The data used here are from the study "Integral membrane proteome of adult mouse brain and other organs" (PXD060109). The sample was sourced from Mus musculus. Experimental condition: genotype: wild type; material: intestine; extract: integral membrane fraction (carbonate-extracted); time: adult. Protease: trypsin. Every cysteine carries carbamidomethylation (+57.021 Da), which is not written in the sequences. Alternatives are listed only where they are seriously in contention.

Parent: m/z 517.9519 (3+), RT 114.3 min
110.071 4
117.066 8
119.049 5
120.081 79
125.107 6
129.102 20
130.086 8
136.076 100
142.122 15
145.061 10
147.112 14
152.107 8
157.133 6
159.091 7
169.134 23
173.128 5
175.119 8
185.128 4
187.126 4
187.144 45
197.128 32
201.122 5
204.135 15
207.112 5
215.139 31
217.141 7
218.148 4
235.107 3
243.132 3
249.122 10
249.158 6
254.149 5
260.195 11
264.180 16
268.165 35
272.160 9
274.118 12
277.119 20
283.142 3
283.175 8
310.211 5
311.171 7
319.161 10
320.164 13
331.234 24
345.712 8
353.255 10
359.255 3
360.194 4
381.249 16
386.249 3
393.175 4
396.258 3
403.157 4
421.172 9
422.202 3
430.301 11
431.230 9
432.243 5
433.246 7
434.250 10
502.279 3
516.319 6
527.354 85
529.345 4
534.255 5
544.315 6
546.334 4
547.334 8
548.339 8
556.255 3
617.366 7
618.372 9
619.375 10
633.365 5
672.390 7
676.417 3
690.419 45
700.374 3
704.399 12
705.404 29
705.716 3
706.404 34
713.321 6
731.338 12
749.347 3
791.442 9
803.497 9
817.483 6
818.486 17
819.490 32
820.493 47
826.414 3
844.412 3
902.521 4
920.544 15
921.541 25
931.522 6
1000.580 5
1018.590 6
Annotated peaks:
ion	m/z
y1 +K	147.112
y2 +I	260.195
y3 +A	331.234
y4 +V	430.301
y5 +P	527.354
y5^2	264.180
y6 +Y	690.419
y6^2	345.712
y7 +I	803.497
y10 +GGT	1018.590
y13^2 +FEI	704.399
b2 +GS	145.061
b4 +FE	421.172
b5 +I	534.255
b8 +GGT	749.347
y1-H2O	129.102
y1-NH3	130.086
y10-H2O	1000.580
b3-H2O	274.118
b4-H2O	403.157
b8-H2O	731.338
b9-H2O	844.412
a2	117.066
a4	393.175
int. GTI-H2O	254.149
int. PVA	268.165
int. GTI	272.160
int. YPV	360.194
int. PVAI	381.249
int. YPVA	431.230
imm(F)	120.081
imm(Y)	136.076
Top hit: GSFEIGGTIYPVAIK
Reliability: 0.99
Chemical formula: C73H114N16O21; Calculated monoisotopic mass: 1550.8344 Da; Error: -0.4 ppm; Intensity explained: 47%; Bonds covered: 10 of 14; Organism: Mus musculus; Residues the ladder does not order: G1-S2, F3-E4, G6-T8